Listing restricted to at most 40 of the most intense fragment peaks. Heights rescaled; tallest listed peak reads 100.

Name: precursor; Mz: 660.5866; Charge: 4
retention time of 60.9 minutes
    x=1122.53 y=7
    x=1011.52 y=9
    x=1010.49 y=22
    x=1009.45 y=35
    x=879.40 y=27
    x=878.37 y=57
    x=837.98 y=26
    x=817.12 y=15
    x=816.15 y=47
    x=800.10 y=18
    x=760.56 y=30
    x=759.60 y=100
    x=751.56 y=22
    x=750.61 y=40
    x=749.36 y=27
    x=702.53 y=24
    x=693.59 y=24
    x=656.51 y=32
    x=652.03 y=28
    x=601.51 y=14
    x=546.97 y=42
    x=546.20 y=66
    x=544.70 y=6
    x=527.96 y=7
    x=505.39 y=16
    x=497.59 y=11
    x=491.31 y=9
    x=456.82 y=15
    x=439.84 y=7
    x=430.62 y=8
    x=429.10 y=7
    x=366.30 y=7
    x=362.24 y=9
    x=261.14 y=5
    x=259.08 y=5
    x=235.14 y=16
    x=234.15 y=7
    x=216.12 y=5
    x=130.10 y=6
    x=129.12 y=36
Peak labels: 234.15: y2, 362.24: y3, 491.31: y4, 749.36: y6, 878.37: y7, 439.84: y7++, 1009.45: y8, 505.39: y8++, 1122.53: y9, 800.10: y20+++, 837.98: y21+++, 527.96: b9++, 601.51: b10++, 652.03: b11++, 702.53: b12++, 759.60: b13++, 816.15: b14++, 129.12: y1-H2O, 216.12: y2-H2O, 693.59: b12-H2O++, 750.61: b13-H2O++, 656.51: prec-H2O++++, 879.40: y7 isotope
Match: KLLEDRVAEFTTNLMEEEEKSK (very strong, 99%)
PTMs: none | Molecular formula: C113H187N29O41S | Calculated mass: 2638.3160 Da | Precursor mass error: +0.5 ppm | Cleavages seen: 13 of 21 | Protein: Myosin-9 (Myh9, Q8VDD5) | Position in protein: 995-1016 | Stretches of unproven order: L3-E9, S21-K22

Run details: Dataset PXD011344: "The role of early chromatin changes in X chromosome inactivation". Species sampled: Mus musculus. Conditions of this sample: strain: TX1072 female embryonic stem cell line or derived clone; material: embryonic stem cell nuclear extract; extract: anti-FLAG immunoprecipitation, on-bead digest. Proteins were digested with trypsin. Instrument: Orbitrap Fusion, HCD. Low-resolution MS/MS; allow 0.5 m/z on fragment masses.